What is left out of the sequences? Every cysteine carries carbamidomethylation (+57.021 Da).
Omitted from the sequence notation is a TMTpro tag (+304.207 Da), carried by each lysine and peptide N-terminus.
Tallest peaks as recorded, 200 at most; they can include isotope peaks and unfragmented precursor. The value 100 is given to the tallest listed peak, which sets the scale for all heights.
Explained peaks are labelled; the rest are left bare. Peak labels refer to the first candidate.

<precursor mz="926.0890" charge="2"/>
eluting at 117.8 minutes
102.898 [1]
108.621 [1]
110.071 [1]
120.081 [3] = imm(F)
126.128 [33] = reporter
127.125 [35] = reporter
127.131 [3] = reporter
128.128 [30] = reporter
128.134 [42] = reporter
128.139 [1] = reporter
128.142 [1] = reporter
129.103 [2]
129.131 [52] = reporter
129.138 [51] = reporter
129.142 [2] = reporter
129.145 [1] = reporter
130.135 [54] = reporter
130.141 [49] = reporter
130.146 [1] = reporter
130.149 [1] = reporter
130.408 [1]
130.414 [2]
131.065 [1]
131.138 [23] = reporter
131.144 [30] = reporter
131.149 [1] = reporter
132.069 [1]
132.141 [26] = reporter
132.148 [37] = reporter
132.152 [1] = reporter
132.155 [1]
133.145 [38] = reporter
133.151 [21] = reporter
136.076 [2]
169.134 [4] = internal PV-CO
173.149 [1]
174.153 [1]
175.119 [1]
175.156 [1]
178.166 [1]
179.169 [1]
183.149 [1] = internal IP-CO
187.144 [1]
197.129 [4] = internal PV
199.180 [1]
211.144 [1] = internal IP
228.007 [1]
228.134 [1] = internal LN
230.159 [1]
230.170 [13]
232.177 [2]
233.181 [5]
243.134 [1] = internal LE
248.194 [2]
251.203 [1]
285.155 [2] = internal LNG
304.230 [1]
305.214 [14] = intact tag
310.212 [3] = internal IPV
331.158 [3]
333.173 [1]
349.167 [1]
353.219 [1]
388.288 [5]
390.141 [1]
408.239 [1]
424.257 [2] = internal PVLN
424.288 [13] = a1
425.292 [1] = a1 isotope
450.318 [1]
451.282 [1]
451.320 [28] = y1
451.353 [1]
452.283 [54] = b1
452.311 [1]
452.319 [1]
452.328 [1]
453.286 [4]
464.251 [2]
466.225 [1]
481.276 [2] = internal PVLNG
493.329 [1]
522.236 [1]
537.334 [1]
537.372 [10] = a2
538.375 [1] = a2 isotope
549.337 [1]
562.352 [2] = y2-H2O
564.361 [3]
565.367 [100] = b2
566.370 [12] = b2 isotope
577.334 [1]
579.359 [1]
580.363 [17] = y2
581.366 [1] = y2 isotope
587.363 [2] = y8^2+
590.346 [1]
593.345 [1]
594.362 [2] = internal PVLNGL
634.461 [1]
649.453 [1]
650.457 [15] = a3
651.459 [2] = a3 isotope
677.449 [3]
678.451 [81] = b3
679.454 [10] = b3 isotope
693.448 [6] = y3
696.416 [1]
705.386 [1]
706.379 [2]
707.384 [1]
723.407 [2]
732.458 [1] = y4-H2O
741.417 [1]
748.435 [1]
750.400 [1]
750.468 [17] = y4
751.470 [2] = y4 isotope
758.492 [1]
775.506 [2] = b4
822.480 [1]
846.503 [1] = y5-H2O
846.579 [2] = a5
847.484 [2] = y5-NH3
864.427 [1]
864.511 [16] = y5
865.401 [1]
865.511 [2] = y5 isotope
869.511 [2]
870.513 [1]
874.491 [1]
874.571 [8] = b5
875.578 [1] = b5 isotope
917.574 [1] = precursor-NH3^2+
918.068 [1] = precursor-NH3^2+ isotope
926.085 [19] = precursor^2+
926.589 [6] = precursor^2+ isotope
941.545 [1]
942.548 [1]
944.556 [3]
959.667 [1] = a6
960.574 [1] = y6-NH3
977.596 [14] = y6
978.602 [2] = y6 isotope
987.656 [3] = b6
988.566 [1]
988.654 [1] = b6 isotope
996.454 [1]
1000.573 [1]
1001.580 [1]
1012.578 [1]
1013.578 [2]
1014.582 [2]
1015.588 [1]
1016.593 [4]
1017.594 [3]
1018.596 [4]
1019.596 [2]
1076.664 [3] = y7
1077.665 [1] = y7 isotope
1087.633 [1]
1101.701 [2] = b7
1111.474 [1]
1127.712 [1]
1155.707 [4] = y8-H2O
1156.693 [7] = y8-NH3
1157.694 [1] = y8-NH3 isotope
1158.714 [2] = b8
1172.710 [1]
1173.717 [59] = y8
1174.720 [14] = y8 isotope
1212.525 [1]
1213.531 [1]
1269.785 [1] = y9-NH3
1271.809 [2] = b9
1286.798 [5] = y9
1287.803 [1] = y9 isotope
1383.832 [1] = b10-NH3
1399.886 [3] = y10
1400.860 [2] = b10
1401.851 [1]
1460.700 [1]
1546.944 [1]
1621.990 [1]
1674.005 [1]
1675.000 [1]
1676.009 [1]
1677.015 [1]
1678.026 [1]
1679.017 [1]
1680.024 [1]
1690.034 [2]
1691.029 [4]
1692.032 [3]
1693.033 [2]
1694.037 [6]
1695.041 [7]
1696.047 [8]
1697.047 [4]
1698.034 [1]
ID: FLIPVLNGLEK, 99%
Mods: only the fixed ones | Precursor error: +5.8 ppm | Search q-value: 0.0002 | Species: Homo sapiens

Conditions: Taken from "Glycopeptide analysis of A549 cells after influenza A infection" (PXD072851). Recorded for this sample: organism: Homo sapiens; influenza A virus; strain: A549; material: cells; fraction: F14. The protein sample was treated with trypsin for digestion. Fragment ions were generated by HCD.